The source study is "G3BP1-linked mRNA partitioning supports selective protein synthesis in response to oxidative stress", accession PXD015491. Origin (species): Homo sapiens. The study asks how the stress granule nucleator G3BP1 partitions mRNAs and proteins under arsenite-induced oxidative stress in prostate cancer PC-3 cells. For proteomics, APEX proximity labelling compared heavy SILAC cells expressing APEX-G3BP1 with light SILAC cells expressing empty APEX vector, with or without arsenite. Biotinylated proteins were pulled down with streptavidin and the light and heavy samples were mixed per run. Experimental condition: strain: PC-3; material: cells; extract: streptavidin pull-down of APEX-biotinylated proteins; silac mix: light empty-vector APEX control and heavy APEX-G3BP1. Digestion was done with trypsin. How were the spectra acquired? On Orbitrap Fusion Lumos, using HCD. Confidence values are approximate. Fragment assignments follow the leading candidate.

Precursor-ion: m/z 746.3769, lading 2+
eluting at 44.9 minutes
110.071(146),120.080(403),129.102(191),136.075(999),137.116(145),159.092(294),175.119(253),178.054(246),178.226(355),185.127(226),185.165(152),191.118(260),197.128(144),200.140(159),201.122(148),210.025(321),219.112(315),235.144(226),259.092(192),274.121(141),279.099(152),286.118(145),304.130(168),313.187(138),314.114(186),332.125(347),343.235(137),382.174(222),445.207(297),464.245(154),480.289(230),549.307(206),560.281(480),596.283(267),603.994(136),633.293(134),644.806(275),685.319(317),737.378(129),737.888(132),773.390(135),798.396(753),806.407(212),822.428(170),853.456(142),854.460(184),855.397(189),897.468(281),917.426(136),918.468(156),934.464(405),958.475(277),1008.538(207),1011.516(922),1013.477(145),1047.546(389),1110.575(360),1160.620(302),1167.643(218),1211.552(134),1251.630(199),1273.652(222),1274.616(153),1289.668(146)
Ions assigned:
immonium F	120.080
immonium Y	136.075
y1	185.127
a2	191.118
b2	219.112
y2	313.187
b3	382.174
y5	685.319
precursor-H2O 2+	737.378
y6	798.396
y7	897.468
y8	1011.516
y9	1110.575
y10	1273.652
Call: AFYVNVLNEEQR(+10.01) (near certain)
Modifications: a heavy SILAC label on R12
Elemental formula: C60[13C]6H100N14[15N]4O21
Monoisotopic mass: 1490.7393 Da
Intensity explained: 35%
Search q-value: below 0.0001
From protein: Catalase (CAT, P04040)
Species: Homo sapiens
Precursor neutral mass: 1490.739 Da
Order taken from the database: A1-F2, N8-E10